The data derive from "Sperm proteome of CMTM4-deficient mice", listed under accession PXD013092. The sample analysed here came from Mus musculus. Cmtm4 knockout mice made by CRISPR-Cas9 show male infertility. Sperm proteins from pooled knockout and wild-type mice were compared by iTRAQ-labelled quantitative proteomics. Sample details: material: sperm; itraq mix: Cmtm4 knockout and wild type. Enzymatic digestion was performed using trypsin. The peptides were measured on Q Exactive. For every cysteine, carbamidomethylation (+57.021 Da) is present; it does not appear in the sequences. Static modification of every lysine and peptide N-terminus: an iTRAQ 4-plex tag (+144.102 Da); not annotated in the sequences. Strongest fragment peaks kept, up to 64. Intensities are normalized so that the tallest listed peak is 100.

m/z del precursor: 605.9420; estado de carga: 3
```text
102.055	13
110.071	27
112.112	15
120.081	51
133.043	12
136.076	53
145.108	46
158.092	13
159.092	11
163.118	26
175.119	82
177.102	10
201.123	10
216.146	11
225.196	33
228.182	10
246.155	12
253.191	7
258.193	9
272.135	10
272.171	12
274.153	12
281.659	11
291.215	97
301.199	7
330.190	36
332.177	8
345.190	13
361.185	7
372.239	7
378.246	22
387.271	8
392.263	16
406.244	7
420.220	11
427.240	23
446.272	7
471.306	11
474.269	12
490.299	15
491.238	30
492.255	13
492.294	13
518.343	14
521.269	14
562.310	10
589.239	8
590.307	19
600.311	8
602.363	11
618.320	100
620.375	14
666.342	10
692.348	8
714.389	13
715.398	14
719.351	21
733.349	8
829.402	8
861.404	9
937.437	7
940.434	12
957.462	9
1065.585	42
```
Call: ANPYECGFDPTSSAR (confidence 99%)
Calculated mass: 1814.8015 Da
Mass error: +1.4 ppm
Intensity explained: 45%
Cleavages seen: 12 of 14
Neutral mass: 1814.804 Da
Annotation: 618.320 = y6; 175.119 = y1; 136.076 = immonium Y; 120.081 = immonium F; 145.108 = intact tag; 330.190 = b2; 427.240 = b3; 719.351 = b5; 590.307 = b4; 521.269 = y5; 102.055 = immonium E; 158.092 = y1-NH3; 246.155 = y2; 133.043 = immonium C(cam); 420.220 = y4; 216.146 = b1; 562.310 = a4; 733.349 = y7; 600.311 = y6-H2O; 937.437 = y9